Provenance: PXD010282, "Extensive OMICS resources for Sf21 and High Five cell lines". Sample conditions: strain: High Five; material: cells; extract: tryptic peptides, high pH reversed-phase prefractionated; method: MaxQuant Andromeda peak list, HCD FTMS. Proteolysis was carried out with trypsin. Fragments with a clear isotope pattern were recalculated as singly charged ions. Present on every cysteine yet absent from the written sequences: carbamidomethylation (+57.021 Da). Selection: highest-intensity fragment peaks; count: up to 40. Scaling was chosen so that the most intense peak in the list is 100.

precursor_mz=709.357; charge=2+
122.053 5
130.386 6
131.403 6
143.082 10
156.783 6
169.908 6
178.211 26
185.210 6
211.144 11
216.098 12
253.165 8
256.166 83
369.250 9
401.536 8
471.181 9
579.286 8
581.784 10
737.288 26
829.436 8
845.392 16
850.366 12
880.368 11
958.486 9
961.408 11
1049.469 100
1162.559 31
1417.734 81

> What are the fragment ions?
471.181: y4+
737.288: y6+ +HE
850.366: y7+ +L
1049.469: y9+ +AQ
1162.559: y10+ +L
581.784: y10++
143.082: b2+ +AA
256.166: b3+ +L
369.250: b4+ +L
961.408: y8-NH3+

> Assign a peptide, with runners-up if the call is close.
  AALLAQLHEHEAD: near certain, 99%

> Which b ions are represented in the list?
b2, b3 and b4.